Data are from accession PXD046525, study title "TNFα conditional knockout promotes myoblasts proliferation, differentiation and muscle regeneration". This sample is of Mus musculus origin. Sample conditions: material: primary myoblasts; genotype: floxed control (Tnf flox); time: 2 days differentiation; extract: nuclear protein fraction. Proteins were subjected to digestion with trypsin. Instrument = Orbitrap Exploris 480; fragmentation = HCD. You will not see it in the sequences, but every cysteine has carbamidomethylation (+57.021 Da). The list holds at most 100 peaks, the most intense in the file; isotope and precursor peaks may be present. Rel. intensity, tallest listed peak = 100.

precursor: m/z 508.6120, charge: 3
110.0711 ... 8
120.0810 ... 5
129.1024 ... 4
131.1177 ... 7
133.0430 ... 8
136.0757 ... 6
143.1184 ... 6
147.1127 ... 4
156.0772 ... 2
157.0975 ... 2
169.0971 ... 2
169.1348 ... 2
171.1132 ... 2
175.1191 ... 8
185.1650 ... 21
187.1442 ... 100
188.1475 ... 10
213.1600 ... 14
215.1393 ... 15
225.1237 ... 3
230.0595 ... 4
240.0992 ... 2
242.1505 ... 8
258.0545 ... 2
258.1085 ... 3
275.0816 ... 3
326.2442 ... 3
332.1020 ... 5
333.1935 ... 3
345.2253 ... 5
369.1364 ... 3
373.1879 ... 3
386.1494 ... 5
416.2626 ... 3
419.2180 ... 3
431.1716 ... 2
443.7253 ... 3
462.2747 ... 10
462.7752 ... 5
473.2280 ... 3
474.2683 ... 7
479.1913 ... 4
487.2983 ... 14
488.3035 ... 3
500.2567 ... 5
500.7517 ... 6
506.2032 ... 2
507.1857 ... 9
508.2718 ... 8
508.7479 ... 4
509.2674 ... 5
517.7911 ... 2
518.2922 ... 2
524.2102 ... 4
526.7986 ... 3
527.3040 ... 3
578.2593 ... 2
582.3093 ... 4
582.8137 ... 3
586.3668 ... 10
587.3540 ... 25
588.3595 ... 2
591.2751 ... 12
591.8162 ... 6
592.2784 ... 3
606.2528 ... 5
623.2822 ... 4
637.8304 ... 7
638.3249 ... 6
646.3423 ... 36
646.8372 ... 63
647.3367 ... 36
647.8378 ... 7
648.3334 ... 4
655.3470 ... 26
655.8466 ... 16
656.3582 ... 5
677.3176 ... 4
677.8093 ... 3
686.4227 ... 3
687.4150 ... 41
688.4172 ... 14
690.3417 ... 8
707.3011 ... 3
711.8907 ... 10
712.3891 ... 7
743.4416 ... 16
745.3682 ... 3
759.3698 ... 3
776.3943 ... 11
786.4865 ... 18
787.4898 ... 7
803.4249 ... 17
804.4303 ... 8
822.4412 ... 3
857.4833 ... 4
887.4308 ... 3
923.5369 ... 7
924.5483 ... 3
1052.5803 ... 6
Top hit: TLQEEHVTVAQLR (0.99)
Monoisotopic mass: 1522.8104 Da
Bonds covered: 10 of 12
Organism: Mus musculus
Peak annotations:
187.1442  a2
646.8372  y11-NH3++
687.4150  y6
646.3423  y11-H2O++
647.3367  y11-NH3++ iso1
655.3470  y11++
786.4865  y7
655.8466  y11++ iso1
215.1393  b2
487.2983  y4
688.4172  y6 iso1
711.8907  y12++
586.3668  y5
188.1475  a2 iso1
462.2747  y8++
110.0711  imm. H
175.1191  y1
242.1505  int(LQ)
647.8378  y11-NH3++ iso2
712.3891  y12++ iso1
923.5369  y8
787.4898  y7 iso1
143.1184  int(VA-CO)
1052.5803  y9
462.7752  y8++ iso1
648.3334  y11-NH3++ iso3
582.3093  y10-H2O++
524.2102  int(QEEH)
526.7986  y9++
416.2626  y3
924.5483  y8 iso1
582.8137  y10-H2O++ iso1
488.3035  y4 iso1
258.1085  int(QE)
527.3040  y9++ iso1
518.2922  y9-H2O++ iso1
240.0992  int(QE-H2O)
517.7911  y9-H2O++
171.1132  int(VA)
Probably mixed in: CNGVLEGIR [z=2] - b2 275.0816, b3 332.1020, y3 345.2253, b4 431.1716, y4 474.2683, y5 587.3540, y6 686.4227, y7 743.4416, y8 857.4833